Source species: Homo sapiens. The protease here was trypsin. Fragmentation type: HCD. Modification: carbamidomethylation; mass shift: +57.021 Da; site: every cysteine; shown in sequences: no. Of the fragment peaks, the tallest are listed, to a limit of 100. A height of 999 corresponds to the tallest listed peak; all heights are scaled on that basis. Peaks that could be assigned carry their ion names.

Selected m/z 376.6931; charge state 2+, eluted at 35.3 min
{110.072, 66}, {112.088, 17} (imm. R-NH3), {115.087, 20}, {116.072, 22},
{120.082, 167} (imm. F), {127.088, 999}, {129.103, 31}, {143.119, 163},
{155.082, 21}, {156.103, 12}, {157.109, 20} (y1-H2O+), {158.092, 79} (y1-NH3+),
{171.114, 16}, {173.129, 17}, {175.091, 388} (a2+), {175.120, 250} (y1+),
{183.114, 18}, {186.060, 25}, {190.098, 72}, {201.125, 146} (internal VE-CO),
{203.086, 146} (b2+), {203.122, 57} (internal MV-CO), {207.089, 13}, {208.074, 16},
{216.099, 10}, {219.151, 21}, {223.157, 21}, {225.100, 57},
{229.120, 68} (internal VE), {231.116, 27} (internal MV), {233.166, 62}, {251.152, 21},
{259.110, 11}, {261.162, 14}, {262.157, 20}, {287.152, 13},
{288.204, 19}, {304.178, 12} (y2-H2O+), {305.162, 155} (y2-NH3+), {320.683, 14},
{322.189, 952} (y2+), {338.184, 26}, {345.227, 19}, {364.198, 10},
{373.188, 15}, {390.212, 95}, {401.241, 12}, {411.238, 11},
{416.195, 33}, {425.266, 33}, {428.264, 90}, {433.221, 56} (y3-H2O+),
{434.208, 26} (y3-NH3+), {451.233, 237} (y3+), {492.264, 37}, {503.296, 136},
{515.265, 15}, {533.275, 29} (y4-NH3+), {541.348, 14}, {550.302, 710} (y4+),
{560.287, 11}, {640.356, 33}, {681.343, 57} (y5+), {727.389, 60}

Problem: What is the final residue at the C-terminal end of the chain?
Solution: Arginine, written R.

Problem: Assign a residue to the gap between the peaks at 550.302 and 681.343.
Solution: Here the gap is 131.041, a match for methionine (M) with its residue mass of 131.040.

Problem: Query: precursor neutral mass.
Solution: M = (m/z − 1.00728) × 2 = 751.372 Da.

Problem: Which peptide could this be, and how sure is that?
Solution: AMVEFR
Conf.: almost certain, 99%

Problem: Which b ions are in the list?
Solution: b2.

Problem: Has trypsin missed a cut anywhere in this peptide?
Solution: None were missed.

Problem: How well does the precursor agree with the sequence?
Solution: The theoretical m/z is 376.6916, which gives an error of +3.9 ppm.